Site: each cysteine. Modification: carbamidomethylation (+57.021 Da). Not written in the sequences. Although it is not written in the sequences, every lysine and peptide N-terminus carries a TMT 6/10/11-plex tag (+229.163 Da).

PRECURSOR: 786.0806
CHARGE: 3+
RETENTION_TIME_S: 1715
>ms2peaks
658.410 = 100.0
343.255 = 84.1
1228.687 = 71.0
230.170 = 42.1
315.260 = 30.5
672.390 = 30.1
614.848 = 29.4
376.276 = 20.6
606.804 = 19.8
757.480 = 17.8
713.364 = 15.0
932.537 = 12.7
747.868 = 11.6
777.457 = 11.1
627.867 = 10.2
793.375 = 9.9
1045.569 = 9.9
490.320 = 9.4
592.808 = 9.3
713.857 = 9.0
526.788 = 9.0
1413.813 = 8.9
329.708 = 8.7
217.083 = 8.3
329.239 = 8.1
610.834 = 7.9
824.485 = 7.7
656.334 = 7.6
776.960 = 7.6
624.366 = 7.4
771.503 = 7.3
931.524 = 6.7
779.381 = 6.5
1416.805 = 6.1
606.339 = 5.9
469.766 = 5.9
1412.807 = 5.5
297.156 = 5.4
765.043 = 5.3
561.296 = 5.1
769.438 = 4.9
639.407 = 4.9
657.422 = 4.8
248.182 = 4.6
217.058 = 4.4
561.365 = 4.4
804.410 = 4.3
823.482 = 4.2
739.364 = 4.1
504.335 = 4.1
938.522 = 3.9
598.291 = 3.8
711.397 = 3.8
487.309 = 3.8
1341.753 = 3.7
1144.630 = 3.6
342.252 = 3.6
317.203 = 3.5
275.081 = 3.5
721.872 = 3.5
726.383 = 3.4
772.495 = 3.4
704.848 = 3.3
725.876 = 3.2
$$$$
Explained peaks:
ion	m/z
y_1 +K	376.28
y_2 +Q	504.34
y_4 +PG	658.41
y_4++	329.71
y_6 +CL	931.52
y_7 +N	1045.57
y_8 +V	1144.63
b_3 +AVS	487.31
b_4 +H	624.37
b_5 +S	711.40
b_6 +L	824.49
b_7 +N	938.52
b_7++	469.77
b_8++ +N	526.79
b_9++ +C	606.80
b_10++ +V	656.33
b_11++ +N	713.36
b_12++ +C	793.38
b_9-NH3++	598.29
b_11-NH3++	704.85
tag ion	230.17
Best candidate: AVSHSLNNCVNCLPGQK, probability 99%
Mods: only the fixed ones
Bond coverage: 13 of 16
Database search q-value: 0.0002
Order not shown by the fragments: A1-S3, P14-G15

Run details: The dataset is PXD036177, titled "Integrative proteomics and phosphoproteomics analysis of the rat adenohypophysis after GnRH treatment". Organism: Rattus norvegicus. Recorded for this sample: material: adenohypophysis; multiplexed conditions: negative control and GnRH (gonadorelin) treated. The digesting enzyme was trypsin. Peptides were fragmented with HCD and the spectra were recorded on Q Exactive HF.